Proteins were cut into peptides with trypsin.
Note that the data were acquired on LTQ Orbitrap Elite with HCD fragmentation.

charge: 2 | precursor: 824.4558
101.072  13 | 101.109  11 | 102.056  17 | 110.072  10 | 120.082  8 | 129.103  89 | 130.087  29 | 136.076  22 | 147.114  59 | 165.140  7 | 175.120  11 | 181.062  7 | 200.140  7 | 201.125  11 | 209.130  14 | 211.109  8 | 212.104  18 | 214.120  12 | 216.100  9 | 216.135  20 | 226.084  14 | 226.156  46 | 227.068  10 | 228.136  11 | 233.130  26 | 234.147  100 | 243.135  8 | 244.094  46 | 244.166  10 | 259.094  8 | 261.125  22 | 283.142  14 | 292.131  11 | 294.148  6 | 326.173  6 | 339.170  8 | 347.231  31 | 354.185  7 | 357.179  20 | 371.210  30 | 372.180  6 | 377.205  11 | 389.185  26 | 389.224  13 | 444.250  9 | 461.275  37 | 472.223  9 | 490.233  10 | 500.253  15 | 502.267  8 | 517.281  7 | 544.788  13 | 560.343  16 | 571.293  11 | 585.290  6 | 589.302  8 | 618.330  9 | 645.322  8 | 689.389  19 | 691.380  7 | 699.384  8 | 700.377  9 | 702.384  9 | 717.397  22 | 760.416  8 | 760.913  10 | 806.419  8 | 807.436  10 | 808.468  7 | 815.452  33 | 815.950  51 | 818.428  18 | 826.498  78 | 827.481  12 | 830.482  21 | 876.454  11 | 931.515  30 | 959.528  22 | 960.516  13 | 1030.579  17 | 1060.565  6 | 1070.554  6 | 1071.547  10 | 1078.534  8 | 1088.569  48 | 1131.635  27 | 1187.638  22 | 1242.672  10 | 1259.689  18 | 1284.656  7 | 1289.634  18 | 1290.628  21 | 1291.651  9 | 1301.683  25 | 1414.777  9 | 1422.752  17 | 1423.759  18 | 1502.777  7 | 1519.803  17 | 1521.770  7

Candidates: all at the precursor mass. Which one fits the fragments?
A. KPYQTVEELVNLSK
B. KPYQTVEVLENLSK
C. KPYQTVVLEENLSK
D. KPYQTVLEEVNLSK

The answer is D.

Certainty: 0.99
Explained peaks: 101.072 is Q immonium, 101.109 is a1, 102.056 is E immonium, 129.103 is y1-H2O, 130.087 is y1-NH3, 136.076 is Y immonium, 147.114 is y1, 200.140 is internal-NL-CO, 201.125 is internal-TV, 209.130 is b2-NH3, 214.120 is internal-VN, 216.135 is y2-H2O, 226.156 is b2, 228.136 is internal-NL, 233.130 is internal-PY-CO, 234.147 is y2, 243.135 is internal-LE, 259.094 is internal-EE, 261.125 is internal-PY, 292.131 is internal-YQ, 347.231 is y3, 371.210 is b3-H2O, 372.180 is internal-LEE, 389.185 is internal-PYQ, 389.224 is b3, 444.250 is y4-NH3, 461.275 is y4, 490.233 is internal-PYQT, 500.253 is b4-NH3, 517.281 is b4, 544.788 is b9++, 560.343 is y5, 589.302 is internal-PYQTV, 618.330 is b5, 689.389 is y6, 699.384 is b6-H2O, 700.377 is b6-NH3, 702.384 is internal-PYQTVL, 717.397 is b6, 760.416 is y13++, 760.913 is y13++ iso1, 815.452 is p-H2O++, 815.950 is p-NH3++, 818.428 is y7, 830.482 is b7, 931.515 is y8, 959.528 is b8, 1030.579 is y9, 1070.554 is b9-H2O, 1071.547 is b9-NH3, 1088.569 is b9, 1131.635 is y10, 1187.638 is b10, 1242.672 is y11-NH3, 1259.689 is y11, 1284.656 is b11-NH3, 1301.683 is b11, 1414.777 is b12, 1422.752 is y12, 1423.759 is y12 iso1, 1502.777 is y13-NH3, 1519.803 is y13